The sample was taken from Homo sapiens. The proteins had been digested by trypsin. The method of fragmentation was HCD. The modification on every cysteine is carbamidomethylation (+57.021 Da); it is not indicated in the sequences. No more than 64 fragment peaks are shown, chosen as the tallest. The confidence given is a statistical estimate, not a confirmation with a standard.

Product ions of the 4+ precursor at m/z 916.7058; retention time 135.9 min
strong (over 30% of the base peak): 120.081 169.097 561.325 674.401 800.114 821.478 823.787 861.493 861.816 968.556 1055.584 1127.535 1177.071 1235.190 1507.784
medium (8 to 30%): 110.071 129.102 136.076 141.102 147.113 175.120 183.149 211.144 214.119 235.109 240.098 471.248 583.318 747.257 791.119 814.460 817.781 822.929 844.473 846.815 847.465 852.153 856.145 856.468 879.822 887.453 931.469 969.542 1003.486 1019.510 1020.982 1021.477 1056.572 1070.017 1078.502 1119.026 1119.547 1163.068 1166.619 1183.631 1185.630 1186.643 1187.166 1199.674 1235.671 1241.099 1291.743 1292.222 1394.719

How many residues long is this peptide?
Its length is 32 residues.

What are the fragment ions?
147.113 is y1, 561.325 is y5, 674.401 is y6, 821.478 is y7, 968.556 is y8, 1055.584 is y9, 1183.631 is y10, 214.119 is b2, 1019.510 is b10, 1394.719 is b13, 1507.784 is b14, 822.929 is b15 2+, 887.453 is b16 2+, 1070.017 is b19 2+, 1127.535 is b20 2+, 1177.071 is b21 2+, 1241.099 is b22 2+, 129.102 is y1-H2O, 1166.619 is y10-NH3, 583.318 is y10-H2O 2+, 1003.486 is b18-H2O 2+, 1119.026 is b20-NH3 2+, 235.109 is internal SF, 110.071 is H immonium, 120.081 is F immonium, 136.076 is Y immonium

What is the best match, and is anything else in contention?
VNGGYSGLRDVYLLHESYDDVQQSFFLAETLK
How sure: 99%
Next best: none

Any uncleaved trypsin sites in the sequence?
The chain stayed uncut after R9, which makes 1.

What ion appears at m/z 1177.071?
m/z 1177.071 = b21 2+; the first 21 residues (VNGGYSGLRDVYLLHESYDDV), charge 2+.